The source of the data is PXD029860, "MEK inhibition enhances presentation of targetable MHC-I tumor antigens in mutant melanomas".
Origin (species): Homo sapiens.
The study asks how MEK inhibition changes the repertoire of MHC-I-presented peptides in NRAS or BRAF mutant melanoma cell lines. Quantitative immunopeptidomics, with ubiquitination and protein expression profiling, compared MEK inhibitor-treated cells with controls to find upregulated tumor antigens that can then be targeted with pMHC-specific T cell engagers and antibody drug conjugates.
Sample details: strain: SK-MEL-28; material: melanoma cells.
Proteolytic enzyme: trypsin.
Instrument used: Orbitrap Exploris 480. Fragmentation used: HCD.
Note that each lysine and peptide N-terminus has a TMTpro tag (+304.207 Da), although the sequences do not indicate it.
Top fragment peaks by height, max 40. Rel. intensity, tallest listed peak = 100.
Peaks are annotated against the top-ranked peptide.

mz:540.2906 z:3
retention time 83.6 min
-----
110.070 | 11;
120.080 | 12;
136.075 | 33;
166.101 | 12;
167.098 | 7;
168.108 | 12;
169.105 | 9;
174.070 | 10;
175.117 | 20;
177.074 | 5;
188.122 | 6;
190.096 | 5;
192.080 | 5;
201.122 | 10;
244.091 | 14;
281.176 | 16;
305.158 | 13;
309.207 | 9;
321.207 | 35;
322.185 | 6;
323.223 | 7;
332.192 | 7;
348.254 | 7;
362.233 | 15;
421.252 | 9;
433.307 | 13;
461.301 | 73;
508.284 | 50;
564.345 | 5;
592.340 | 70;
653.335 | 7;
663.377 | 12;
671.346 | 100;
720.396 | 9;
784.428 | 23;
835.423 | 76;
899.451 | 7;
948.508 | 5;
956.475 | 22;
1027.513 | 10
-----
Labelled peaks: 175.117 y1 +R; 322.185 y2 +F; 421.252 y3 +V; 508.284 y4 +S; 671.346 y5 +Y; 784.428 y6 +I; 899.451 y7 +D; 956.475 y8 +G; 1027.513 y9 +A; 362.233 b1 +G; 461.301 b2 +V; 592.340 b3 +M; 663.377 b4 +A; 720.396 b5 +G; 835.423 b6 +D; 948.508 b7 +I; 305.158 y2-NH3; 653.335 y5-H2O; 433.307 a2; 564.345 a3; 244.091 AGD internal; 120.080 F immonium; 136.075 Y immonium
Peptide call: GVMAGDIYSVFR
Confidence: 99%
Precursor mass error: -0.6 ppm | Explained intensity: 78% | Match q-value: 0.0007 | Neutral mass: 1617.850 Da | Order not fixed by the main ion series: none